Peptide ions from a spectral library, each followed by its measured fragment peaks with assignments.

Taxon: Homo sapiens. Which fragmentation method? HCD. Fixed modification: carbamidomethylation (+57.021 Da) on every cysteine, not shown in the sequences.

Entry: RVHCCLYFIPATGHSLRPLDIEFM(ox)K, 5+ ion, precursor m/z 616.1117
110.072 238 imm. H
120.081 971 b2-NH3²⁺
129.102 482 y1-H2O
130.086 96 y1-NH3
136.076 672 imm. Y
147.113 320 y1
173.129 338 int. SL-CO
201.123 442 int. SL
212.103 91
233.165 362
263.139 174
283.145 299 int. YF-CO
311.138 467 int. YF
311.646 296
343.154 439
357.151 695 b5²⁺
368.189 232
393.237 495 b3
399.696 354
413.694 822 b6²⁺
481.229 276
495.225 862 b7²⁺
501.267 171 y12³⁺
516.823 412
553.266 179 b4
553.955 159 y14³⁺
554.761 172
568.759 781 b8²⁺
576.244 169
588.650 343
588.992 361
598.305 155
603.309 220 p-CH4SO⁵⁺
603.518 284
603.711 439
603.909 284
604.107 191
604.312 233
609.986 965 y16³⁺
612.711 232 p-NH3⁵⁺
612.909 172 p-NH3⁵⁺+i
625.302 158 b9²⁺
647.680 162 y17³⁺
655.340 193
682.864 268 y11²⁺
683.354 189
751.392 205 y12²⁺
768.424 444
780.403 94
798.930 181
826.376 181 b6
830.428 187 y14²⁺
830.922 240
841.427 88
851.385 371
865.950 160 y15²⁺
879.771 181
881.512 197
882.490 547
882.979 400
914.475 999 y16²⁺
919.557 241
947.453 165
964.482 337
Chance of being right: 0.99

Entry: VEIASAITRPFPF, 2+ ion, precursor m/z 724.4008
120.080 349 imm. F
129.102 202
136.075 627
159.296 126
163.743 116
166.159 110
177.833 109
186.404 118
187.581 124
188.832 106
192.034 117
201.123 543 a2
204.134 289
206.435 136
221.091 113
229.117 999 b2
232.111 110
256.372 116
258.999 117
263.139 643 y2
273.173 127
299.954 106
316.305 118
334.175 108
354.214 113
369.175 187
371.291 112
374.700 135
380.452 120
381.862 124
393.321 111
400.324 126
400.647 118
401.094 123
403.779 116
434.338 122
434.723 130
456.536 105
457.531 105
470.187 105
496.878 128
556.423 130
657.071 121
663.356 138 y5
672.512 114
696.369 136
764.401 308 y6
877.484 347 y7
881.410 126
907.501 125
941.527 127 b9
948.524 456 y8
1035.559 839 y9
1041.893 123
1049.406 167
1106.596 731 y10
1107.746 116
1120.823 119
1125.902 117
1157.660 172
1219.657 262 y11
1278.065 128
1394.777 118
1434.935 127
Chance of being right: 0.99

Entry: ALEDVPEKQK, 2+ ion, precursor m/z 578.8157
120.081 32
129.103 155 y1-H2O
130.087 43 y1-NH3
147.113 53 y1
157.134 809 a2
175.090 27
175.120 30
185.129 423 b2
187.108 32
199.108 37 int. PE-CO
203.085 31
211.181 32
215.140 51 int. LE-CO
227.068 61 int. ED-H2O
227.103 148 int. PE
233.166 25
239.151 59
239.176 39
240.135 95
243.136 43 int. LE
245.078 154 int. ED
257.161 73 y2-H2O
258.145 109 y2-NH3
275.172 94 y2
285.011 55
286.141 41
298.141 56
299.063 27
314.172 44 b3
315.186 91 y5²⁺
326.137 44 int. EDV-H2O
344.145 41 int. EDV
355.073 72
355.199 303 int. PEK
356.072 95
357.070 62
358.162 103 int. LED
364.720 37 y6²⁺
385.257 31 y3-H2O
397.174 25
403.268 185 y3
415.184 43
429.198 188 b4
465.249 75
466.235 36
477.749 89 y8-H2O²⁺
483.257 232 int. PEKQ
486.759 49 y8²⁺
500.276 66 a5
501.272 69
528.267 31 b5
532.313 48 y4
543.296 42 y9²⁺
582.325 32
611.351 95 y5-H2O
612.340 76 y5-NH3
629.364 999 y5
710.424 34 y6-H2O
728.433 272 y6
808.385 41
826.411 46
843.459 243 y7
954.494 86 y8-H2O
972.504 296 y8
Chance of being right: 0.99